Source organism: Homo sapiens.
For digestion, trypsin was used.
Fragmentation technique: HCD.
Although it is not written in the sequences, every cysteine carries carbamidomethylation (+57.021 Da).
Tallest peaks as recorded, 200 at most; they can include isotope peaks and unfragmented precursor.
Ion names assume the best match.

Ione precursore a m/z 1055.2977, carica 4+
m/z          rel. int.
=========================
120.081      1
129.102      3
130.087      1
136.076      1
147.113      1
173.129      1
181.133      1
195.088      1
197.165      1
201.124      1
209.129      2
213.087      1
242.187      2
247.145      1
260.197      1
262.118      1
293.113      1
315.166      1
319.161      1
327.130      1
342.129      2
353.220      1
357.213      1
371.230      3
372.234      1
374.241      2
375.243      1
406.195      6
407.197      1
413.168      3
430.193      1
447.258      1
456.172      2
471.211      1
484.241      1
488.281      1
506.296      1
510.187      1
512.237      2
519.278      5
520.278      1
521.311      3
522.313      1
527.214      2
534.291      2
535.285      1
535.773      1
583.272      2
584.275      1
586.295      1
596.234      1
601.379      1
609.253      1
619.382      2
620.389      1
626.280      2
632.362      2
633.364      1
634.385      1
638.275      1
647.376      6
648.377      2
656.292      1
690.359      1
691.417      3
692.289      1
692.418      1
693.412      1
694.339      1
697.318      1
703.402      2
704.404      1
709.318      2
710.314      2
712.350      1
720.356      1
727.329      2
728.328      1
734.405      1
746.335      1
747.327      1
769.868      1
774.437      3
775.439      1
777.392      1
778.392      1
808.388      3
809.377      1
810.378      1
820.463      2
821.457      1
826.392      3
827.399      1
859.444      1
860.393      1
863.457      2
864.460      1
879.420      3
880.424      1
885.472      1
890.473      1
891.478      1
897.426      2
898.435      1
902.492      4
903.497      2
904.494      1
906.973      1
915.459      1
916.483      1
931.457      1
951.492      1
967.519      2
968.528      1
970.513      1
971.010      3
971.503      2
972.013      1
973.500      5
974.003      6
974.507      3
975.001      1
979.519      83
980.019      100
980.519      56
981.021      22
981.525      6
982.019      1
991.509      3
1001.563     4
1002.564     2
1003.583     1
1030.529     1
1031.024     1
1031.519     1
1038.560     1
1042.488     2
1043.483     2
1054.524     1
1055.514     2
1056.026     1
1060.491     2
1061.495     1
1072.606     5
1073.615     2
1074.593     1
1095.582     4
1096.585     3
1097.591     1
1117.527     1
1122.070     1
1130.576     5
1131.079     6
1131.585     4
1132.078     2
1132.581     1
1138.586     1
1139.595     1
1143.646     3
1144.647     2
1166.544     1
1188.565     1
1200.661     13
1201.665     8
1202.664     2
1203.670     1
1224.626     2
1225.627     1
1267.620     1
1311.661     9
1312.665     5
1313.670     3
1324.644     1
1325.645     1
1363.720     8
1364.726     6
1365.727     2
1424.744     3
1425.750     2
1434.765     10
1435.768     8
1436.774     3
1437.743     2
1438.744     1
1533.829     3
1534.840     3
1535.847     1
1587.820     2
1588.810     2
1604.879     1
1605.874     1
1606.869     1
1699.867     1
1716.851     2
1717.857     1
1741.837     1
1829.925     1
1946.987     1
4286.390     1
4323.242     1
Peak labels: 147.113 y1, 319.161 y3, 406.195 y4, 519.278 y5, 632.362 y6, 703.402 y7, 774.437 y8, 902.492 y9, 1001.563 y10, 1072.606 y11, 1143.646 y12, 1200.661 y13, 1363.720 y14, 1434.765 y15, 1533.829 y16, 1604.879 y17, 973.500 y20^2+, 1030.529 y21^2+, 1130.576 y23^2+, 535.285 b13^3+, 129.102 y1-H2O, 130.087 y1-NH3, 195.088 y4-NH3^2+, 885.472 y9-NH3, 1587.820 y17-NH3, 1122.070 y23-NH3^2+, 906.973 b15-H2O^2+, 315.166 int. GKE, 327.130 int. NPD, 342.129 int. PDE, 353.220 int. KEL-H2O, 371.230 int. KEL, 413.168 int. PDEA, 456.172 int. NPDE, 512.237 int. PDEAV, 583.272 int. PDEAVA, 120.081 imm F, 136.076 imm Y, 372.234 int. KEL isotope, 407.197 y4 isotope, 520.278 y5 isotope, 584.275 int. PDEAVA isotope, 633.364 y6 isotope, 704.404 y7 isotope, 775.439 y8 isotope, 903.497 y9 isotope, 904.494 y9 2nd isotope, 974.003 y20^2+ isotope, 974.507 y20^2+ 2nd isotope, 975.001 y20^2+ 3rd isotope, 1002.564 y10 isotope, 1031.024 y21^2+ isotope, 1031.519 y21^2+ 2nd isotope, 1073.615 y11 isotope, 1131.079 y23^2+ isotope, 1131.585 y23^2+ 2nd isotope, 1132.078 y23^2+ 3rd isotope, 1144.647 y12 isotope, 1201.665 y13 isotope, 1202.664 y13 2nd isotope, 1203.670 y13 3rd isotope, 1364.726 y14 isotope, 1365.727 y14 2nd isotope, 1435.768 y15 isotope, 1436.774 y15 2nd isotope, 1534.840 y16 isotope, 1535.847 y16 2nd isotope, 1605.874 y17 isotope, 1606.869 y17 2nd isotope
Peptide: [Acetyl]-IQKLLQDFFNGKELNKSINPDEAVAYGAAVQAAILSGDK
Confidence in the match: 0.90
Modified residues: acetylation on the N-terminus; Chemical formula: C189H301N49O60; Mass error: -9.3 ppm; Bonds covered: 20 of 38; From protein: Heat shock cognate 71 kDa protein (HSPA8, P11142); Protein positions: 346-384; Neutral mass: 4217.162 Da; Stretches of unproven order: I1-E13, L14-K16, S17-I18, P20-E22, G37-D38